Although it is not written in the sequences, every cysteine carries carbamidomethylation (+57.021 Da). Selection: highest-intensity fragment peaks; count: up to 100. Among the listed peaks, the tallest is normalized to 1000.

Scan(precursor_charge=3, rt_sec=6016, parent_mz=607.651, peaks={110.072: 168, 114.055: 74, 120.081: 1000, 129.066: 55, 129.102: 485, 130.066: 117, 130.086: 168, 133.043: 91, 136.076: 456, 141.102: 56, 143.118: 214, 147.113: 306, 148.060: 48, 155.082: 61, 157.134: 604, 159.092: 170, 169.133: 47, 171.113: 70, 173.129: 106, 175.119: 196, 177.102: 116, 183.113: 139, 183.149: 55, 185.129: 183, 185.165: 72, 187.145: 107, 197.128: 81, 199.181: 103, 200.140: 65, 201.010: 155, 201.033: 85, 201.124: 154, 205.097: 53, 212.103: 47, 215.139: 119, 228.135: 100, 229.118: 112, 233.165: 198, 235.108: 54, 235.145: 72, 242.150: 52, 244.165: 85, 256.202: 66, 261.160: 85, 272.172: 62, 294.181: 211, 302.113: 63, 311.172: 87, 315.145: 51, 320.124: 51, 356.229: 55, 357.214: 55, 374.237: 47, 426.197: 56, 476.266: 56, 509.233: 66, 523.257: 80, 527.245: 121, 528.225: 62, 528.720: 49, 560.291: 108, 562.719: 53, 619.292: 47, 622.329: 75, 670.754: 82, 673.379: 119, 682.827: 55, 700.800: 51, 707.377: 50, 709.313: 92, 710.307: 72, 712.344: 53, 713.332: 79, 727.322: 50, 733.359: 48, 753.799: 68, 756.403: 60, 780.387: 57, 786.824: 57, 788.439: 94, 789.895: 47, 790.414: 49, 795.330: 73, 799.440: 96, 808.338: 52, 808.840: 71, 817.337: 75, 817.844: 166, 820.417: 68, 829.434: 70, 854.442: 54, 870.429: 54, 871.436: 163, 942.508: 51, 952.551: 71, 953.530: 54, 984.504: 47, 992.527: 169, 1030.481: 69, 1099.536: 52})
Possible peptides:
  QKEICAVGFDLWQVK, probability 0.90
Modifications: only the fixed ones
Molecular formula: C83H129N21O23S
Calculated mass: 1819.9291 Da
Intensity explained: 27%
Bonds covered: 4 of 14
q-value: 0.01
Protein: Vesicle-fusing ATPase (GEV33_010984, A0A8J6HBT9)
Protein positions: 308-322
Taxon: Tenebrio molitor
Observed mass: 1819.931 Da
Stretches of unproven order: Q1-V7, G8-F9, D10-W12, Q13-V14
What each peak is: 120.08 b2-H2O++; 129.10 y1-H2O+; 147.11 y1+; 159.09 immonium W; 992.53 y8+; 130.09 y1-NH3+; 228.14 AVG internal; 788.44 y6+; 133.04 immonium C(cam); 713.33 b6-NH3+; 829.43 b7+; 356.23 y3-H2O+; 357.21 y3-NH3+; 712.34 b6-H2O+; 320.12 GFD internal; 374.24 y3+

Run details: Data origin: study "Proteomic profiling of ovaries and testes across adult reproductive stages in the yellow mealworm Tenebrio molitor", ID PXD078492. Sampled organism(s): Tenebrio molitor. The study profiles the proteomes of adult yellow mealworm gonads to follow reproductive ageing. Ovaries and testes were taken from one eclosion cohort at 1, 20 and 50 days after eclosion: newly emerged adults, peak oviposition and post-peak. The digest was prepared with trypsin. Precursors were fragmented using HCD; instrument: Q Exactive HF.